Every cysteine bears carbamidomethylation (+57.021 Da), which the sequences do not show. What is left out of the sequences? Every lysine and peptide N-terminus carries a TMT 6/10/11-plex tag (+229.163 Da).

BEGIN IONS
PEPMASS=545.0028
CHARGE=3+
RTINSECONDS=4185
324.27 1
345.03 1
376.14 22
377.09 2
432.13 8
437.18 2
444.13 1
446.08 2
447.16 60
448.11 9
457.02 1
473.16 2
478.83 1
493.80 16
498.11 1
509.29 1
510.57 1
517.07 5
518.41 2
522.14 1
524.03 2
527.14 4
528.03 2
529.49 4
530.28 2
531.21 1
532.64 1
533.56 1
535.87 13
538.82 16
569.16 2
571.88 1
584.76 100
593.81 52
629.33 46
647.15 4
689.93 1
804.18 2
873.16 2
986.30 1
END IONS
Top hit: IDSVTGAITVAK
Confidence in the match: high
Modified residues: only the fixed ones
Formula: C67[13C]8H131N15[15N]2O22
Share of listed intensity explained: 85%
Source protein: Protocadherin Fat 4 (Fat4, Q2PZL6)
Protein's organism: Mus musculus
Observed mass: 1631.987 Da
Fragment assignments: {"y1+": 376.14, "y1+ isotope": 377.09, "y2+": 447.16, "y2+ isotope": 448.11, "b8++": 493.80, "a3+": 517.07, "b3-H2O+": 527.14, "precursor-H2O+++": 538.82, "b10-H2O++": 584.76, "b10++": 593.81, "b11++": 629.33, "y4+": 647.15, "b7+": 873.16}

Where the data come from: The sample comes from Mus musculus. Peptides were produced with trypsin as the protease. Method used for fragmentation: CID. Fragment tolerance: 0.5 m/z.